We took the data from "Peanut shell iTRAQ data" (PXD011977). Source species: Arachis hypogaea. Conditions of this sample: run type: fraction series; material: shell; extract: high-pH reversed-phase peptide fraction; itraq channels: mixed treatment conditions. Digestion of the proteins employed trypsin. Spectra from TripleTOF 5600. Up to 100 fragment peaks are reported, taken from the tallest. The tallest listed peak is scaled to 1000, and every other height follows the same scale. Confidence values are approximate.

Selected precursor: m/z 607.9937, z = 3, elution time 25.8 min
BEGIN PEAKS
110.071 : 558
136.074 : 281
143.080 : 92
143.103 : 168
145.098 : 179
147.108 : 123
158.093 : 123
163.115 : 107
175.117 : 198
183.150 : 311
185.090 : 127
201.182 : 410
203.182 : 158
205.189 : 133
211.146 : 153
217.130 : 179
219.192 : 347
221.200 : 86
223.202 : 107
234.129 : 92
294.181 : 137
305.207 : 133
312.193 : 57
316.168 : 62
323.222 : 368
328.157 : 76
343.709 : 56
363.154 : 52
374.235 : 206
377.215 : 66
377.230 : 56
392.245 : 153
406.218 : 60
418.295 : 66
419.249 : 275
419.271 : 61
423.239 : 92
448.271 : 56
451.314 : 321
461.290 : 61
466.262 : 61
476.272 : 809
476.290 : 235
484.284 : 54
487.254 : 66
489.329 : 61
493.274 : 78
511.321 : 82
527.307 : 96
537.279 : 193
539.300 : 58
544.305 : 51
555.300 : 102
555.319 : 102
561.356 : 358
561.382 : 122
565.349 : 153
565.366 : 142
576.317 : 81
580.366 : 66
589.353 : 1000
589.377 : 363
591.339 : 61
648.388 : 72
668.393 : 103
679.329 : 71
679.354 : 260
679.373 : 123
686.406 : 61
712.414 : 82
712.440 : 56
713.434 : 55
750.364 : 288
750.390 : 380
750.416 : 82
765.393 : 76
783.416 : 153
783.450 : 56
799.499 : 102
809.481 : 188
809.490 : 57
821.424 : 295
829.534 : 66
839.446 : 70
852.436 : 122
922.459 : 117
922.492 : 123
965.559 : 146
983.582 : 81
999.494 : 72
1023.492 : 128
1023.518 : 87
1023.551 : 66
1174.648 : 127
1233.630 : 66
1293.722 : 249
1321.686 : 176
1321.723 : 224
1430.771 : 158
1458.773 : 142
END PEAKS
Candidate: (itraq8)-NGIPLTTAAAANFTR - confident
Formula: C73[13C]7H132N23[15N]O24; Theoretical neutral mass: 1821.0052 Da; Bond coverage: 12 of 14; Observed mass: 1820.959 Da; Order not shown by the fragments: F13-T14
Assignments: y1-NH3+ at 158.09, y1+ at 175.12, int. PLT-H2O at 294.18, whole tag at 305.21, int. PLT at 312.19, int. AAAN at 328.16, y3-NH3+ at 406.22, b1+ at 419.25, y3+ at 423.24, a2+ at 448.27, b2+ at 476.27, y4+ at 537.28, a3+ at 561.36, b3+ at 589.35, b4-H2O+ at 668.39, y6+ at 679.35, b4+ at 686.41, y7+ at 750.39, b5+ at 799.50, y8+ at 821.42, y9+ at 922.46, b7-H2O+ at 983.58, y10+ at 1023.52, y12+ at 1233.63